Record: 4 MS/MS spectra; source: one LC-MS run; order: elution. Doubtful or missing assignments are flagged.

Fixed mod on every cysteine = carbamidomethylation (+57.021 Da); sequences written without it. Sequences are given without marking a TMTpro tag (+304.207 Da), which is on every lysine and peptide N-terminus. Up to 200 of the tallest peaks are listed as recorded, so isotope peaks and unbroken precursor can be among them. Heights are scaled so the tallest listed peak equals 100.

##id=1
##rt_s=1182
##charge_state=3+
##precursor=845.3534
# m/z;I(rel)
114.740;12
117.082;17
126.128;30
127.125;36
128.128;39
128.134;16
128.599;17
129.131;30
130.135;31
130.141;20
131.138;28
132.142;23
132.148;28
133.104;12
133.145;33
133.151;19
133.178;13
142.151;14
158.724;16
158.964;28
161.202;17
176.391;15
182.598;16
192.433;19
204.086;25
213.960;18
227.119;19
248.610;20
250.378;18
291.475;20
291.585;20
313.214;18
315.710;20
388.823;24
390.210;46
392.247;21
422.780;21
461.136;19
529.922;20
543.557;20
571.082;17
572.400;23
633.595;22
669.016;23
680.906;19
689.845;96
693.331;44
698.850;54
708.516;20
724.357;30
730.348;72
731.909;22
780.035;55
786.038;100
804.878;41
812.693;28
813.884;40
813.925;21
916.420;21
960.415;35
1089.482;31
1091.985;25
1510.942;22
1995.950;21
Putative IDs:
1. SSHCDS(ph)PPRSQT(ph)PQDTNR 0.20
2. SS(ph)HCDSPPRSQT(ph)PQDTNR 0.20
3. SSHCDS(ph)PPRS(ph)QTPQDTNR 0.05
4. SS(ph)HCDSPPRS(ph)QTPQDTNR 0.05
5. other 0.50
What each peak is, taking the likeliest candidate:
126.128,reporter
127.125,reporter
128.128,reporter
128.134,reporter
129.131,reporter
130.135,reporter
130.141,reporter
131.138,reporter
132.142,reporter
132.148,reporter
133.145,reporter
133.151,reporter
390.210,y3
392.247,b1
689.845,y12-H3PO4^2
730.348,y6
812.693,precursor-H3PO4^3
960.415,b6-H3PO4

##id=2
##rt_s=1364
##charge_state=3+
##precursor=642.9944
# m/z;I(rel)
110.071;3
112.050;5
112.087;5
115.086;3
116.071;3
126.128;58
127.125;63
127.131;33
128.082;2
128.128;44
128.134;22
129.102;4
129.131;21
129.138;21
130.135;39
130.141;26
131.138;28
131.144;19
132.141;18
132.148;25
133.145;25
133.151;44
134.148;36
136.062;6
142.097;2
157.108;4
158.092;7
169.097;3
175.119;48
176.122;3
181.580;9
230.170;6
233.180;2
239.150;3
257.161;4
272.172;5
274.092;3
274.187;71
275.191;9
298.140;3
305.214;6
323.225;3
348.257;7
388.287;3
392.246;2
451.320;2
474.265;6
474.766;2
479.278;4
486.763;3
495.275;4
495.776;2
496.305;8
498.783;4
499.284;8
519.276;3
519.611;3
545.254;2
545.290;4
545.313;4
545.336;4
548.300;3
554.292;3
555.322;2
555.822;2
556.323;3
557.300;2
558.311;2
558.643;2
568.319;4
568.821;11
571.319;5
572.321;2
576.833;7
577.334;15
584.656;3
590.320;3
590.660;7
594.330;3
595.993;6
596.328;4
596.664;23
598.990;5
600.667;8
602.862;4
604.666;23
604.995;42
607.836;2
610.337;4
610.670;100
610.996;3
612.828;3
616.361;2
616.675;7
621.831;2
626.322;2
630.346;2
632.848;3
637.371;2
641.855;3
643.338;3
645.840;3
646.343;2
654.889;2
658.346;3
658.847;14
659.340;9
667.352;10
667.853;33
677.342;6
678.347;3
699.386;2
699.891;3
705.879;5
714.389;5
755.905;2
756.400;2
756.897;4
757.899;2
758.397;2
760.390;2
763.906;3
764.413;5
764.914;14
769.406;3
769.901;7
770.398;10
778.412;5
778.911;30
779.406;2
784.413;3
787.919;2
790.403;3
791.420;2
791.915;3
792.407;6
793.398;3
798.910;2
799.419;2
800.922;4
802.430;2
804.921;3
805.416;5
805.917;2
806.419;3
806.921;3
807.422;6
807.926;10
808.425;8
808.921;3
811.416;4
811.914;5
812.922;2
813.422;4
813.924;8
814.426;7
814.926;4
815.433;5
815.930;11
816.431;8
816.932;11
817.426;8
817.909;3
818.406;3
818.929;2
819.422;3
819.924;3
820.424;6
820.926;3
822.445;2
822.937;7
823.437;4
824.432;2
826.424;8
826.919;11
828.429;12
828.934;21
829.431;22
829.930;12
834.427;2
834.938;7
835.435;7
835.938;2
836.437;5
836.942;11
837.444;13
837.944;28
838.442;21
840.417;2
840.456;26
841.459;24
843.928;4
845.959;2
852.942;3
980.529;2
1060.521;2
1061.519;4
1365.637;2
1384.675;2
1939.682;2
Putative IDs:
1. SSS(ph)ERRPATPAEVR 0.80
2. S(ph)SSERRPATPAEVR 0.10
3. SS(ph)SERRPATPAEVR 0.10
What each peak is, taking the likeliest candidate:
112.087,immonium R-NH3
126.128,reporter
127.125,reporter
127.131,reporter
128.128,reporter
128.134,reporter
129.131,reporter
129.138,reporter
130.135,reporter
130.141,reporter
131.138,reporter
131.144,reporter
132.141,reporter
132.148,reporter
133.145,reporter
133.151,reporter
134.148,reporter
157.108,y1-H2O
158.092,y1-NH3
175.119,y1
176.122,y1 13C
257.161,y2-NH3
274.187,y2
275.191,y2 13C
298.140,internal PAE
305.214,tag ion
392.246,b1
474.265,y4
479.278,b2
495.275,b6-H3PO4^2
495.776,b6-H3PO4^2 13C
498.783,y9^2
548.300,b3-H3PO4
554.292,y5-NH3
568.319,y10-NH3^2
571.319,y5
572.321,y5 13C
576.833,y10^2
610.337,precursor-H3PO4^3
677.342,b4-H3PO4
678.347,b4-H3PO4 13C
778.412,b12-H3PO4^2
822.445,y8-H2O
840.456,y8
841.459,y8 13C

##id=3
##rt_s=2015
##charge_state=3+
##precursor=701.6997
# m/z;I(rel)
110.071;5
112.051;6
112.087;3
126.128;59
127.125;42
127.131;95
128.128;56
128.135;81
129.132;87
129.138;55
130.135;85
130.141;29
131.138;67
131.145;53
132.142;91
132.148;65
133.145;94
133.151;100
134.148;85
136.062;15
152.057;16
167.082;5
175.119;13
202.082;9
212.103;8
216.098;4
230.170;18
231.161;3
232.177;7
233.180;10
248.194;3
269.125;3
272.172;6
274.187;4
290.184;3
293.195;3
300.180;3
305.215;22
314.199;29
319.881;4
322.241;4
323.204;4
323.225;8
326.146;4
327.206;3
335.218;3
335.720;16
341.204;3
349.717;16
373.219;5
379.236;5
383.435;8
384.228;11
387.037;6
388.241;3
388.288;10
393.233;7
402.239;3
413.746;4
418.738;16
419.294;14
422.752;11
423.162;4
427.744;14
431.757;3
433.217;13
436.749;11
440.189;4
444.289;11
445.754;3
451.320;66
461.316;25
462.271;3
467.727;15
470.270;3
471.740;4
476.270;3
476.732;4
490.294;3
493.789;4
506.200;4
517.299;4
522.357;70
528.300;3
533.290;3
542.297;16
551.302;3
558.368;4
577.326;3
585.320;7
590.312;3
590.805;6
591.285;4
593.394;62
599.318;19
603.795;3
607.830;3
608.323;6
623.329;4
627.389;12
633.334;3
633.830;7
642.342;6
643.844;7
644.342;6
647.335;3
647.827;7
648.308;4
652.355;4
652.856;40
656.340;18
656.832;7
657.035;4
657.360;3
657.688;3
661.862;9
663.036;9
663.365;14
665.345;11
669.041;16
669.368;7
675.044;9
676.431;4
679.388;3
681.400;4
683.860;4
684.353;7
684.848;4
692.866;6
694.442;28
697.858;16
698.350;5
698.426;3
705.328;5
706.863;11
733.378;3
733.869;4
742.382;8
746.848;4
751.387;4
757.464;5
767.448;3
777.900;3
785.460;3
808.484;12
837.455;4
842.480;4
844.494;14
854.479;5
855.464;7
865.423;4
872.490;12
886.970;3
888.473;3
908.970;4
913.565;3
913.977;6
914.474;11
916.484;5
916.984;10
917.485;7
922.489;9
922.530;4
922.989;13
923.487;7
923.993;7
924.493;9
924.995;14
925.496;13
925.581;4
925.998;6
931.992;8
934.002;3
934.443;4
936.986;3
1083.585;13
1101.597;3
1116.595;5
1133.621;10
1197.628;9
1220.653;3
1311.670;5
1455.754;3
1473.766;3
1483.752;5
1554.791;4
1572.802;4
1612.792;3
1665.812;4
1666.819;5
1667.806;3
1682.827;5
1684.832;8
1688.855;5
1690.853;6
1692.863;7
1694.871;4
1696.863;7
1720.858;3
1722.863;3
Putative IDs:
1. RPS(ph)ASSPNNNTAAK 0.99
What each peak is:
112.087,immonium R-NH3
126.128,reporter
127.125,reporter
127.131,reporter
128.128,reporter
128.135,reporter
129.132,reporter
129.138,reporter
130.135,reporter
130.141,reporter
131.138,reporter
131.145,reporter
132.142,reporter
132.148,reporter
133.145,reporter
133.151,reporter
134.148,reporter
212.103,internal PN
216.098,internal NT
231.161,b1^2
305.215,tag ion
314.199,b3-H3PO4^2
326.146,internal PNN
349.717,b4-H3PO4^2
393.233,b5-H3PO4^2
433.217,b5-H2O^2
436.749,b6-H3PO4^2
440.189,internal PNNN
451.320,y1
461.316,b1
476.732,b6-H2O^2
522.357,y2
542.297,b8-H3PO4^2
558.368,b2
591.285,b8^2
593.394,y3
599.318,b9-H3PO4^2
627.389,b3-H3PO4
648.308,b9^2
656.340,b10-H3PO4^2
669.041,precursor-H3PO4^3
676.431,y4-H2O
694.442,y4
698.426,b4-H3PO4
705.328,b10^2
706.863,b11-H3PO4^2
742.382,b12-H3PO4^2
746.848,b11-H2O^2
777.900,b13-H3PO4^2
785.460,b5-H3PO4
808.484,y5
865.423,b5-H2O
872.490,b6-H3PO4
922.530,y6
1083.585,b8-H3PO4
1116.595,y8-NH3
1133.621,y8
1197.628,b9-H3PO4
1220.653,y9
1311.670,b10-H3PO4
1483.752,b12-H3PO4
1554.791,b13-H3PO4

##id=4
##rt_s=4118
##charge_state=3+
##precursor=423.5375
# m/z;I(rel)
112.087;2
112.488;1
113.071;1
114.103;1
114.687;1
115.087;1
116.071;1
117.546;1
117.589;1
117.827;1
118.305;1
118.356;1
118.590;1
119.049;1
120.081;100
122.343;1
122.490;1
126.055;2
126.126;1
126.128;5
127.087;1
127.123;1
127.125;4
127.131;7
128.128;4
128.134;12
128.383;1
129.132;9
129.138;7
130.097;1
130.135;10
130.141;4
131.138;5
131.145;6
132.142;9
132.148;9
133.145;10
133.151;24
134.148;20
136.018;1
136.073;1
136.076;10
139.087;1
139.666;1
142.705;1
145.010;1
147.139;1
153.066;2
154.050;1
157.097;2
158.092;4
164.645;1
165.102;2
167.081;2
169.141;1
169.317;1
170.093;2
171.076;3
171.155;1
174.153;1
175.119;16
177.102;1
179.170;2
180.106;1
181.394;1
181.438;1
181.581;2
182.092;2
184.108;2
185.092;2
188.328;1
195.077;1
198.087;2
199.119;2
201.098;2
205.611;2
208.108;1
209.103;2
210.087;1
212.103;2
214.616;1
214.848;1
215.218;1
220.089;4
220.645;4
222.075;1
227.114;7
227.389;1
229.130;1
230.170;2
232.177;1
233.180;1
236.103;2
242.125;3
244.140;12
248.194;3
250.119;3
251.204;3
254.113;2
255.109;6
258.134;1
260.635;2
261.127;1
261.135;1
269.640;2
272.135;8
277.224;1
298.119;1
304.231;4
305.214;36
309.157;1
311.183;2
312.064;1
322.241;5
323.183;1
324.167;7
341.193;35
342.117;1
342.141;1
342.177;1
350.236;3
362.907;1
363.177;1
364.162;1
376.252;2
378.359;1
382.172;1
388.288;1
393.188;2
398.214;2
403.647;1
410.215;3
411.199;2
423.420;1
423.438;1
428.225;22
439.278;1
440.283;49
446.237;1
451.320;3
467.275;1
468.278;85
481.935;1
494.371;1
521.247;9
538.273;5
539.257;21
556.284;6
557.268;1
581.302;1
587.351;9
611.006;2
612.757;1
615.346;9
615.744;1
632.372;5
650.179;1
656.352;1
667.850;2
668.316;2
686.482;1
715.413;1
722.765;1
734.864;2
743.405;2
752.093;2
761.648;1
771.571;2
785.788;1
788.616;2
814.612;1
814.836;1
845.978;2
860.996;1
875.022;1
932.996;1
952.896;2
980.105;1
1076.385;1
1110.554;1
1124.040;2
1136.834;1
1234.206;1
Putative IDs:
1. YFQSPS(ph)R 0.98
What each peak is:
112.087,immonium R-NH3
120.081,immonium F
126.126,reporter
126.128,reporter
127.123,reporter
127.125,reporter
127.131,reporter
128.128,reporter
128.134,reporter
129.132,reporter
129.138,reporter
130.135,reporter
130.141,reporter
131.138,reporter
131.145,reporter
132.142,reporter
132.148,reporter
133.145,reporter
133.151,reporter
134.148,reporter
136.076,immonium Y
157.097,internal SP-CO
158.092,y1-NH3
167.081,internal SP-H2O
175.119,y1
185.092,internal SP
214.616,y4-H3PO4^2
220.089,y3^2
244.140,y2-H3PO4
305.214,tag ion
341.193,y3-H3PO4
342.117,y2
428.225,y4-H3PO4
440.283,a1
468.278,b1
556.284,y5-H3PO4
587.351,a2
615.346,b2
715.413,a3
743.405,b3

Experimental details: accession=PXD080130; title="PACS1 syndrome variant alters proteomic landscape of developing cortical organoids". Species of origin: Homo sapiens. The sample: material: cortical organoids. The sample was digested using trypsin. Spectra were acquired by HCD fragmentation; the instrument was Orbitrap Fusion Lumos.